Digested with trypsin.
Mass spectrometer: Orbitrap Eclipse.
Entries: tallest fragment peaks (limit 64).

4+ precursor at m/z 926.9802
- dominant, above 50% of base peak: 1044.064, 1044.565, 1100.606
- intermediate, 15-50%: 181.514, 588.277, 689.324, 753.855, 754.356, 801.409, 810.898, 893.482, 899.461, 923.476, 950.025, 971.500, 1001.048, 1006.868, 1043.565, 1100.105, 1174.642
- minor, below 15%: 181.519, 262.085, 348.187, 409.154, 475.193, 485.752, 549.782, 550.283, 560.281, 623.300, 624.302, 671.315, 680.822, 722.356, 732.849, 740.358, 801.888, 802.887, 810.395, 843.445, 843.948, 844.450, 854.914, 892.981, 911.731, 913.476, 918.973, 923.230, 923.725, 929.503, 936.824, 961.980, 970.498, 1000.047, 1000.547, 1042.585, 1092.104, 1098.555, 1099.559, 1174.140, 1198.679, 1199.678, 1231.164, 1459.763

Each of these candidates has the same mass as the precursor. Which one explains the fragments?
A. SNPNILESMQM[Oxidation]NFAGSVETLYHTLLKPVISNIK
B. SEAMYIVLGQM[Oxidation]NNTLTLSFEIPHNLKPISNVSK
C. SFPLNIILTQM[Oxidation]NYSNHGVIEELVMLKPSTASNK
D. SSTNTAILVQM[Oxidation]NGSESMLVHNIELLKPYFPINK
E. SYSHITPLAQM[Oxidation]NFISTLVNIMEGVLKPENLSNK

E: SYSHITPLAQM[Oxidation]NFISTLVNIMEGVLKPENLSNK.

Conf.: 0.99
Explained peaks: 348.187 = y3, 801.409 = y7, 929.503 = y8, 1042.585 = y9, 1198.679 = y11, 843.445 = y15++, 892.981 = y16++, 1000.047 = y18++, 1043.565 = y19++, 1100.105 = y20++, 475.193 = b4, 588.277 = b5, 689.324 = b6, 899.461 = b8, 970.498 = b9, 485.752 = b9++, 1098.555 = b10, 549.782 = b10++, 623.300 = b11++, 753.855 = b13++, 810.395 = b14++, 671.315 = b6-H2O, 801.888 = b14-NH3++, 560.281 = a5, 409.154 = int(M[Oxidation]NF), 754.356 = b13++ iso1, 843.948 = y15++ iso1, 844.450 = y15++ iso2, 1000.547 = y18++ iso1, 1001.048 = y18++ iso2, 1099.559 = b10 iso1, 1199.678 = y11 iso1